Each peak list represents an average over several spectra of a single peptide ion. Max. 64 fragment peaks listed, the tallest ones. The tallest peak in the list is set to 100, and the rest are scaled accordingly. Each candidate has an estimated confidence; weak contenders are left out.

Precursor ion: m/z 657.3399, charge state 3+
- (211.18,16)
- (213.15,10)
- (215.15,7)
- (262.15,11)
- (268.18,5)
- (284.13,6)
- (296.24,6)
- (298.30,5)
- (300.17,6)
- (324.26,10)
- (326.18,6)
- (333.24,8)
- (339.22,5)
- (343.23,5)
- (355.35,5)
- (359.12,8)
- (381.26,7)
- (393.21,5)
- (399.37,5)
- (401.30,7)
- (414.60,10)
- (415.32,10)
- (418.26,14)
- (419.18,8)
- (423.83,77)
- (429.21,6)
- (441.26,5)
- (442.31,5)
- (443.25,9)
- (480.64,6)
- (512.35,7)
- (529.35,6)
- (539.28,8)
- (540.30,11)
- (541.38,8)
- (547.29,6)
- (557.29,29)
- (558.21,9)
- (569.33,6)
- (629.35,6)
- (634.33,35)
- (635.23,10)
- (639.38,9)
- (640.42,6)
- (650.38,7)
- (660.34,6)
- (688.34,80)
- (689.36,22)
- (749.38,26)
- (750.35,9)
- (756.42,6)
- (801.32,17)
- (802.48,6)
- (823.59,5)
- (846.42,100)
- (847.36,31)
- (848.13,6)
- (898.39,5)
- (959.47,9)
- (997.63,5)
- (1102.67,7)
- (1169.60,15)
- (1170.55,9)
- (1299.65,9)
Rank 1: Q(-17.03)LAFNMLPLLPDSEGSVR (almost certain)
Modified residues: cyclisation to pyroglutamate on Q1
Molecular formula: C88H140N22O27S
Theoretical neutral mass: 1968.9979 Da
Explained intensity: 66%
Bonds covered: 11 of 17
Source protein: USG-1 protein (usg, P08390)
Location: 194-211
Peak identities: 418.26 = y(4) | 547.29 = y(5) | 634.33 = y(6) | 749.38 = y(7) | 846.42 = y(8) | 423.83 = y(8)++ | 959.47 = y(9) | 1169.60 = y(11) | 296.24 = b(3) | 443.25 = b(4) | 557.29 = b(5) | 688.34 = b(6) | 801.32 = b(7) | 343.23 = y(3)-H2O | 539.28 = b(5)-H2O | 540.30 = b(5)-NH3 | 268.18 = a(3) | 558.21 = b(5) isotope | 635.23 = y(6) isotope | 689.36 = b(6) isotope | 750.35 = y(7) isotope | 802.48 = b(7) isotope | 847.36 = y(8) isotope | 1170.55 = y(11) isotope

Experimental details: Organism of origin: Escherichia coli. The method of fragmentation was HCD. Low-resolution MS/MS; allow 0.5 m/z on fragment masses.